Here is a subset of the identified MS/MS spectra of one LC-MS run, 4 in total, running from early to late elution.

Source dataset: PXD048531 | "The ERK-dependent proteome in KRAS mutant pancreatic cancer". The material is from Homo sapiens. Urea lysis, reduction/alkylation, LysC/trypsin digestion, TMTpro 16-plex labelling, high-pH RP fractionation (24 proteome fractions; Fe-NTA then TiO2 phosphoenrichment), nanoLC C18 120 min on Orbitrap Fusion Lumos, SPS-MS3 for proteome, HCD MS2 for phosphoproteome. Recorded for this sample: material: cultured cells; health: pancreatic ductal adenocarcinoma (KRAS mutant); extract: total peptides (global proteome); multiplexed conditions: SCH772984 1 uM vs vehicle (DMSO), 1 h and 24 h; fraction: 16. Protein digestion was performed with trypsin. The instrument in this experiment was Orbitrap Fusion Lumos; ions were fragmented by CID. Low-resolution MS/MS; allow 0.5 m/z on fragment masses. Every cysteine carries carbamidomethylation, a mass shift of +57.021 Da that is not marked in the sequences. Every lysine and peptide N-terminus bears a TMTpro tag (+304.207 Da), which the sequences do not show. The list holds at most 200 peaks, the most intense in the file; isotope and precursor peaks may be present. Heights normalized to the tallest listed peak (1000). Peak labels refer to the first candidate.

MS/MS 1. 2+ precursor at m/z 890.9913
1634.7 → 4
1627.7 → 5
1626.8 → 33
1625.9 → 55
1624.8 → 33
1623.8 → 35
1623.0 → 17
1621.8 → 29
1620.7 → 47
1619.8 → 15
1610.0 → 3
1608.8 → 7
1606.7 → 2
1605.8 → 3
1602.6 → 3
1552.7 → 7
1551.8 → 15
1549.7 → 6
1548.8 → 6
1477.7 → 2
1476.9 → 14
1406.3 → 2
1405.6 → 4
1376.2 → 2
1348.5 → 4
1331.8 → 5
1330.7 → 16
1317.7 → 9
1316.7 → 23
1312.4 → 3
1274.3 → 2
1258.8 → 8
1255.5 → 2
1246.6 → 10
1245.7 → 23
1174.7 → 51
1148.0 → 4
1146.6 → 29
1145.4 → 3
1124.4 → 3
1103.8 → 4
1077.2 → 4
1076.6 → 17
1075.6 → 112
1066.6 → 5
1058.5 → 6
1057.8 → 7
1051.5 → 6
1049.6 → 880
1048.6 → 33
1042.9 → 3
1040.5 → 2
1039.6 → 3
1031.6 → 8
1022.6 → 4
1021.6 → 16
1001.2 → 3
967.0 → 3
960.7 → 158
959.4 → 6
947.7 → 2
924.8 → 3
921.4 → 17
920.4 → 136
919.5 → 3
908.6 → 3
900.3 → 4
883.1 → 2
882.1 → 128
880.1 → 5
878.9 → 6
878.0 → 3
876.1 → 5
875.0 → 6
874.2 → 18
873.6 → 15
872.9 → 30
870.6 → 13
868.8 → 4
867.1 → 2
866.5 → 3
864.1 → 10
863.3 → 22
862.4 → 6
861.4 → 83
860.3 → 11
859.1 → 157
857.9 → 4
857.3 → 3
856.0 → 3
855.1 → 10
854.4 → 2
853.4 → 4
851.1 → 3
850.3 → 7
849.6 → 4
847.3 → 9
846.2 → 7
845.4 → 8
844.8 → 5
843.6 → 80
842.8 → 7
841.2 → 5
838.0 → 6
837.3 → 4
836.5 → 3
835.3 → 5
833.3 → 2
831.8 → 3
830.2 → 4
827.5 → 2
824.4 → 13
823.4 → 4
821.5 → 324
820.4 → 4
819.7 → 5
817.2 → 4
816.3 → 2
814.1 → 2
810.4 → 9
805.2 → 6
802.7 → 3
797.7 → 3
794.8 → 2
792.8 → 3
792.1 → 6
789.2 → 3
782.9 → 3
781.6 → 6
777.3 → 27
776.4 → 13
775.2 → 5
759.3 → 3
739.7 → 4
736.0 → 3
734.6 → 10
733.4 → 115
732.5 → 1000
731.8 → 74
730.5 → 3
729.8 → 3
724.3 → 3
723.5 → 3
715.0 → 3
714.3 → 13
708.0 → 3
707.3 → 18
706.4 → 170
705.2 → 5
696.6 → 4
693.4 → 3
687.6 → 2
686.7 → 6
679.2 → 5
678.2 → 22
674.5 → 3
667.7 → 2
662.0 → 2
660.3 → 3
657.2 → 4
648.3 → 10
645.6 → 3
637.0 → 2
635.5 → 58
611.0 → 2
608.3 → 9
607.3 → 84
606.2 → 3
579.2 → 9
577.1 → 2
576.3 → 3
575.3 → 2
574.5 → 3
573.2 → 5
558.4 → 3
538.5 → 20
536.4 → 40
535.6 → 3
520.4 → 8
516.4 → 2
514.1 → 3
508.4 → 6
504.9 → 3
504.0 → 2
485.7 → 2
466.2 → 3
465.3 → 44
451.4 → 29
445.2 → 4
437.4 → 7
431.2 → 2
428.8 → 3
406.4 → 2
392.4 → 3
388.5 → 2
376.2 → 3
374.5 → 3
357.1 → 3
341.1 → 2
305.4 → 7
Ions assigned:
ion	m/z
y1 +K	451.4
y2 +S	538.5
y3 +P	635.5
y4 +P	732.5
y5 +E	861.4
y6 +V	960.7
y7 +D	1075.6
y8 +V	1174.7
y9 +A	1245.7
y10 +A	1316.7
b1 +C	465.3
b2 +A	536.4
b3 +A	607.3
b4 +V	706.4
b5 +D	821.5
b6 +V	920.4
b7 +E	1049.6
b8 +P	1146.6
y5-H2O	843.6
parent-H2O(2+)	882.1
b1 M+1	466.2
b3 M+1	608.3
b4 M+1	707.3
y4 M+1	733.4
y5 M+1	862.4
b6 M+1	921.4
y7 M+1	1076.6
y9 M+1	1246.6
y10 M+1	1317.7
First choice: CAAVDVEPPSK
Assignment confidence: very strong, 99%
Formula: C65[13C]14H131N15[15N]4O24S; Error: -0.3 ppm

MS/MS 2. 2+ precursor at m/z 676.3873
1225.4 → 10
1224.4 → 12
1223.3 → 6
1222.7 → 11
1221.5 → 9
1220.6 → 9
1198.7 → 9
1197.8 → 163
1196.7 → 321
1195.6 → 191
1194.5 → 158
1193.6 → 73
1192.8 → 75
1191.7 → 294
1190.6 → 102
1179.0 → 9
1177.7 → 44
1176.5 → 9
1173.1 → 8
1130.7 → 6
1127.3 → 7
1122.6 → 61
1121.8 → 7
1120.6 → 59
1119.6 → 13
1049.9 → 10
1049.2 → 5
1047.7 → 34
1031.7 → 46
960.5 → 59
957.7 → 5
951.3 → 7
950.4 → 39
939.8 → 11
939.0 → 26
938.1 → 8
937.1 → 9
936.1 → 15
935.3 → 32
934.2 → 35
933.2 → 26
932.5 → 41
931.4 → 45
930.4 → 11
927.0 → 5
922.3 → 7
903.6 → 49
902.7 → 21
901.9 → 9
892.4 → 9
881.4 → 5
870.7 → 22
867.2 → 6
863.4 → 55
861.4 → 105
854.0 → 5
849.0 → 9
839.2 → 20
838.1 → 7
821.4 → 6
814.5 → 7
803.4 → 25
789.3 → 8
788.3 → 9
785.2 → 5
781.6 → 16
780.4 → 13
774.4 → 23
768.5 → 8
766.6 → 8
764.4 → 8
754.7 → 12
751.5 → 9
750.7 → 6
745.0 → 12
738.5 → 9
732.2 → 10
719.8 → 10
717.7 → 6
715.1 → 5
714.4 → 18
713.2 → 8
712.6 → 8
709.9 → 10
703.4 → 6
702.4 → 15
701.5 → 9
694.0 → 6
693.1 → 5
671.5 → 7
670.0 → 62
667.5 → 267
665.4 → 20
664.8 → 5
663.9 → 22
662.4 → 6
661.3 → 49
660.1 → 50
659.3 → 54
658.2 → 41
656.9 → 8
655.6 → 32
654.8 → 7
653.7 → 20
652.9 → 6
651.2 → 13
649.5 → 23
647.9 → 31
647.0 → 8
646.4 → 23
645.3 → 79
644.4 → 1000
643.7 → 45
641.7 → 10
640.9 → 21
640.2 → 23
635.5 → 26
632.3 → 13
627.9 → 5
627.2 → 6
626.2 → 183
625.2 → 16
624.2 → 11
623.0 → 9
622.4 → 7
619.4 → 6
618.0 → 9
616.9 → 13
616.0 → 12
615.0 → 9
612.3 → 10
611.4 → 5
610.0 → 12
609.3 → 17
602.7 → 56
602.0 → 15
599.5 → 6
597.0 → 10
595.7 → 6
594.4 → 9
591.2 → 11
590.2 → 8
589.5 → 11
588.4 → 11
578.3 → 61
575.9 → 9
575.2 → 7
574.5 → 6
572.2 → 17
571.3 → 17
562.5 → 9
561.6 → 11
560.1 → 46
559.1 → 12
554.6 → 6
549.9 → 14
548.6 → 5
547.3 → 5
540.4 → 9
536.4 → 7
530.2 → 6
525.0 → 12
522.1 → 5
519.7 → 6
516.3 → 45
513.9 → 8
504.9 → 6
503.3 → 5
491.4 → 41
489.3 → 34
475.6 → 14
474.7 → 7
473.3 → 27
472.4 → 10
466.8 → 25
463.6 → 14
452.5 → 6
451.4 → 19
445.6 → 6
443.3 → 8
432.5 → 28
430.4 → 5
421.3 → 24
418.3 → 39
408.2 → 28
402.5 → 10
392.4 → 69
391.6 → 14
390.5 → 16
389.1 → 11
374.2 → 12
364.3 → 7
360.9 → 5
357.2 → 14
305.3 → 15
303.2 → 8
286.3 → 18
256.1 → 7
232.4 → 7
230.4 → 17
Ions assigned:
ion	m/z
y5	489.3
y7 +VW	774.4
y8 +S	861.4
y9 +V	960.5
b2 +SV	491.4
b3 +S	578.3
b8	1120.6
b9 +G	1177.7
b2-H2O	473.3
b7-H2O	1031.7
a4	649.5
parent-H2O(2+)	667.5
b8 M+1	1121.8
First choice: SVSVWSVAGR
Assignment confidence: very strong, 99%
Formula: C54[13C]7H99N15[15N]2O17; Error: +1.5 ppm

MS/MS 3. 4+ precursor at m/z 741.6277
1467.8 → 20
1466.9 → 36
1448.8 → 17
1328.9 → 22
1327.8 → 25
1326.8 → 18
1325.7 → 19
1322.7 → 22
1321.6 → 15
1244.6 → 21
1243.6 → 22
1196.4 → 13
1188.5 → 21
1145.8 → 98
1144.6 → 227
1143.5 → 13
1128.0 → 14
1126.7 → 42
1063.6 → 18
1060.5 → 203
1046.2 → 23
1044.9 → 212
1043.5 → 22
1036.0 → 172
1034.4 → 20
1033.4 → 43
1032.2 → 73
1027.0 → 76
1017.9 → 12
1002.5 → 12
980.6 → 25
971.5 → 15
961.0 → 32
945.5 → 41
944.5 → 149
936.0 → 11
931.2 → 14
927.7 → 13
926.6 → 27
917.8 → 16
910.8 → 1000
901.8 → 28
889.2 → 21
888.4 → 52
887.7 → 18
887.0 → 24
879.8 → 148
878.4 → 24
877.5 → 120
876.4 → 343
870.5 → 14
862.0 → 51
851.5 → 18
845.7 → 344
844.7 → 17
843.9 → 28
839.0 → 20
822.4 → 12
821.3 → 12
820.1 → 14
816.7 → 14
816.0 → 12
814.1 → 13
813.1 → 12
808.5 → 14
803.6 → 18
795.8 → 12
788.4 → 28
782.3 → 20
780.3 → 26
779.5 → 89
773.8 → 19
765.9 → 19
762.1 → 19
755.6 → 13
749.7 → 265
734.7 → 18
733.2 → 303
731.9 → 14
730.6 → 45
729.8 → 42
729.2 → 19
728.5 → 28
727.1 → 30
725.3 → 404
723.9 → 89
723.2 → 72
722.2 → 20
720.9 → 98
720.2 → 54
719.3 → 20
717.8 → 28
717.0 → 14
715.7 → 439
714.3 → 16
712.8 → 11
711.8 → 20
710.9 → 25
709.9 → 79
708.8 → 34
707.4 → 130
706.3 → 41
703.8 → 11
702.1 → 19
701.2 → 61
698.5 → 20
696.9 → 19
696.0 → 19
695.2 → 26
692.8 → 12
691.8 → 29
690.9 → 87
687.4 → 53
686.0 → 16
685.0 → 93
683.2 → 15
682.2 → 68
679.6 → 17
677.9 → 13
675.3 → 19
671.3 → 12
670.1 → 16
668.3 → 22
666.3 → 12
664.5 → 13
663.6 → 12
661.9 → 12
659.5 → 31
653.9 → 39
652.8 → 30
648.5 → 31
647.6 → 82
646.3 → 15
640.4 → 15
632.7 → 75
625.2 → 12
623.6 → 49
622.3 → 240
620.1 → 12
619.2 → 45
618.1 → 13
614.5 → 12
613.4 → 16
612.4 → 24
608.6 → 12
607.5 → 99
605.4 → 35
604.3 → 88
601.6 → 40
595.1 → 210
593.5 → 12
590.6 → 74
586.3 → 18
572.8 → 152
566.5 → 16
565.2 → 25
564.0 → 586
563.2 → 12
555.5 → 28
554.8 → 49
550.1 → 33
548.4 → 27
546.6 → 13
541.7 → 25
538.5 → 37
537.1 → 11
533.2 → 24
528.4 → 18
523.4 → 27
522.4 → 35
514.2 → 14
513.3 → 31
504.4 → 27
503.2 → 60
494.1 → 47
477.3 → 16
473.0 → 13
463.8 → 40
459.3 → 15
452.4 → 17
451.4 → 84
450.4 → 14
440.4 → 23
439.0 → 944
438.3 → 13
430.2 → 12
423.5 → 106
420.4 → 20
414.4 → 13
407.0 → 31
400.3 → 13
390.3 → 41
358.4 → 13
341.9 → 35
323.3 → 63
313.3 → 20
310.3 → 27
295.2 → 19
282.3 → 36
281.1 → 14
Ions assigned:
ion	m/z
y6	682.2
y7 +P	779.5
y8 +P	876.4
y8(2+)	439.0
y11 +PSQ	1188.5
y11(2+)	595.1
y14(2+) +PPD	749.7
y16(2+) +PQ	862.0
y17(2+) +P	910.8
y18(2+) +T	961.0
b4	647.6
b6 +PT	845.7
b6(2+)	423.5
b8 +PT	1043.5
b9 +T	1144.6
b9(2+)	572.8
b12 +PPQ	1466.9
b18(2+)	1044.9
b9-H2O	1126.7
b18-H2O(2+) or b18-NH3(2+)	1036.0
b4 M+1	648.5
y6 M+1	683.2
y7 M+1	780.3
y8 M+1	877.5
b9 M+1	1145.8
b12 M+1	1467.8
First choice: ATLGPTPTTPPQPPDPSQPPPGPM[Oxidation]QH
Assignment confidence: very strong, 98%
Formula: C125[13C]7H204N32[15N]2O41S; Error: -0.1 ppm

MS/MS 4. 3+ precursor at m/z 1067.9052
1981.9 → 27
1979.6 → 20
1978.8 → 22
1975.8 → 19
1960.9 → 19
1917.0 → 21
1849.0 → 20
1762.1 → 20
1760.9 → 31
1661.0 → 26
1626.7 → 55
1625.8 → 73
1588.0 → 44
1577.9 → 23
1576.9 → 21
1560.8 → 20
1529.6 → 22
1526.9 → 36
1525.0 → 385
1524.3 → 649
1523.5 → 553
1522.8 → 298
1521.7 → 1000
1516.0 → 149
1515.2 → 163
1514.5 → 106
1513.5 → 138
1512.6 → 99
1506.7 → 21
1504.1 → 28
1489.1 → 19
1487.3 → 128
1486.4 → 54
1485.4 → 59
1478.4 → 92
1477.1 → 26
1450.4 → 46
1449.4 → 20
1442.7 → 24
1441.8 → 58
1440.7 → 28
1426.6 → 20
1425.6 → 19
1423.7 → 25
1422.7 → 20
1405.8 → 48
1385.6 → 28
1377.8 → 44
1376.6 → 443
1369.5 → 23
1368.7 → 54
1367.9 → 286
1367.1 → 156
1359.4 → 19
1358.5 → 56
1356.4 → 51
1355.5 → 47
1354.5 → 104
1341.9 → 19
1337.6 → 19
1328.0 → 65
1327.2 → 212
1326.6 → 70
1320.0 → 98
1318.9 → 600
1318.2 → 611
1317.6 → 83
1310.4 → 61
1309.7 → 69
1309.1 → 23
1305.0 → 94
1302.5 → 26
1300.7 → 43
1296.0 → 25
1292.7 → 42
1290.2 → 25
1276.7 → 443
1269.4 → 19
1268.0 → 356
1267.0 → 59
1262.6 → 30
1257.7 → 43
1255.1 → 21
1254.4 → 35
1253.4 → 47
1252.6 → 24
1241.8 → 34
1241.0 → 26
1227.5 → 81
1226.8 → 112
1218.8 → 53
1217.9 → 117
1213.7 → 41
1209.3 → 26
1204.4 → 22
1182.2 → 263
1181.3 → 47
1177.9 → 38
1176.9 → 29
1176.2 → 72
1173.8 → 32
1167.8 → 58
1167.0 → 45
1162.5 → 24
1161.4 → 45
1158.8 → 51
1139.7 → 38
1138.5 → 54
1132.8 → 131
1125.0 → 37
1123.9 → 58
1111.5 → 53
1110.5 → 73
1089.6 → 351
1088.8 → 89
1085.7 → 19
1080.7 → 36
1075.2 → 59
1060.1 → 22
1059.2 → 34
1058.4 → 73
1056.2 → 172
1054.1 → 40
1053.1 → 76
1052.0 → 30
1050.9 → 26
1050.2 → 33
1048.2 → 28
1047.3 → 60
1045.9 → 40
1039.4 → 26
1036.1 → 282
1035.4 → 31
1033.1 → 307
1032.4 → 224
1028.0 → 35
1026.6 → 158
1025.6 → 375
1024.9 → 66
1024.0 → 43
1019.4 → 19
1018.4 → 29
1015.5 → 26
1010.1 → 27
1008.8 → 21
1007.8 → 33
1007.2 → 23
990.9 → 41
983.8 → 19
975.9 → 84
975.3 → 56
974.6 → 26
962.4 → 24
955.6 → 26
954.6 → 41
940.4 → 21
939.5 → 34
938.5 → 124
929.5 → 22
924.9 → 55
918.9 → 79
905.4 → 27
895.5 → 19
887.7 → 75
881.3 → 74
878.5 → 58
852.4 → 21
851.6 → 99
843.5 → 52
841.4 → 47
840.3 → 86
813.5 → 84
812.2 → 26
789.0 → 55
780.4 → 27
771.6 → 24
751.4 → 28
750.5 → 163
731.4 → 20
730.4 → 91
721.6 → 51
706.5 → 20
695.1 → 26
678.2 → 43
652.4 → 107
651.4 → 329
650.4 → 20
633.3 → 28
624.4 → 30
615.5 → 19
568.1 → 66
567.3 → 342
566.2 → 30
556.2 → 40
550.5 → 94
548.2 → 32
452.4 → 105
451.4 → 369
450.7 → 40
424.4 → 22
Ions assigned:
ion	m/z
y1 +K	451.4
y2 +V	550.5
y3 +T	651.4
y4 +V	750.5
y5 +T	851.6
y6 +S	938.5
y7 +S	1025.6
y12	1576.9
y14 +PS	1760.9
y22(2+)	1318.2
b2 +FD	567.3
b3 +G	624.4
b5 +SE	840.3
b7 +NR	1110.5
b9 +PF	1354.5
b10 +S	1441.8
b12 +PS	1625.8
b12(2+)	813.5
b15(2+) +PLN	975.9
b16(2+) +N	1032.4
b17(2+) +I	1088.8
b18(2+) +S	1132.8
b20(2+) +ST	1226.8
b23(2+) +VTV	1376.6
b10-H2O	1423.7
b11-NH3	1521.7
b22-H2O(2+)	1317.6
b2 M+1	568.1
y3 M+1	652.4
y4 M+1	751.4
b5 M+1	841.4
y5 M+1	852.4
y6 M+1	939.5
y7 M+1	1026.6
b7 M+1	1111.5
b9 M+1	1355.5
b10 M+1	1442.7
b11-NH3 M+1	1522.8
y12 M+1	1577.9
b12 M+1	1626.7
y14 M+1	1762.1
First choice: FDGSENRPFSPSPLNNISSTVTVK
Assignment confidence: very strong, 99%
Formula: C129[13C]14H227N33[15N]4O45; Error: -0.8 ppm